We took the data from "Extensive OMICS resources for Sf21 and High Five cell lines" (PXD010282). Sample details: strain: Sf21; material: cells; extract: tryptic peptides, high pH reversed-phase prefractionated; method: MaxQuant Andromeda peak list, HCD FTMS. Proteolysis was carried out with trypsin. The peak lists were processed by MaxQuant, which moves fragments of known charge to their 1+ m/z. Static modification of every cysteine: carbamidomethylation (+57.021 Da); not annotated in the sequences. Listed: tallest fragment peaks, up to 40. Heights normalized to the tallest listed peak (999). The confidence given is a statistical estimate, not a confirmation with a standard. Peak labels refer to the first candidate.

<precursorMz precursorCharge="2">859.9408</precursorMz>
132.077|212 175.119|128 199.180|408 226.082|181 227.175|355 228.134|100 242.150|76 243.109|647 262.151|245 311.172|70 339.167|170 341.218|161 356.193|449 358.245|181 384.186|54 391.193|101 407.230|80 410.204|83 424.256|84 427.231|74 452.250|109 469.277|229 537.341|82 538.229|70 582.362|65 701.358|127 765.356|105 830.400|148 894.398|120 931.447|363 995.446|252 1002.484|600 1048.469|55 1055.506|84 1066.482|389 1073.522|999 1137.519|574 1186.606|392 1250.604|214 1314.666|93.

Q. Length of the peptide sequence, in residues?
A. Residues: 15.

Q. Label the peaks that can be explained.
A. 1073.522 y10-CH4SO+, 243.109 internal-NQ, 1002.484 y9-CH4SO+, 1137.519 y10+, 356.193 internal-LNQ, 199.180 a2+, 1186.606 y11-CH4SO+, 1066.482 y9+, 931.447 y8-CH4SO+, 227.175 b2+, 995.446 y8+, 262.151 y2+, 469.277 b4+, 1250.604 y11+, 341.218 b3+, 830.400 y7-CH4SO+, 175.119 y1+, 701.358 y6-CH4SO+, 894.398 y7+, 452.250 b4-NH3+, 765.356 y6+, 391.193 y3+, 228.134 internal-LN, 1314.666 y12-CH4SO+, 242.150 internal-QL, 427.231 internal-NQLA, 538.229 y4+, 582.362 b5+, 1048.469 y9-H2O+

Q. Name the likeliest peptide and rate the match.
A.
#1 LLNQLAATENLM[Oxidation]ESR - very high

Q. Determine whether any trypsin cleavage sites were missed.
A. There are none.

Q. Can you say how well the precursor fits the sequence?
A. The deviation from the calculated m/z of 859.9407 is +0.1 ppm.

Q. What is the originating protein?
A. LOW QUALITY PROTEIN: rootletin-like (LOC118265867, A0A9R0CZM8, Spodoptera frugiperda), residues 1282 to 1296; number of other genes with the same peptide: 1.

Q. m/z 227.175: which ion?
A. The peak at m/z 227.175 comes from b2+, that is, the first 2 residues (LL), charge 1+.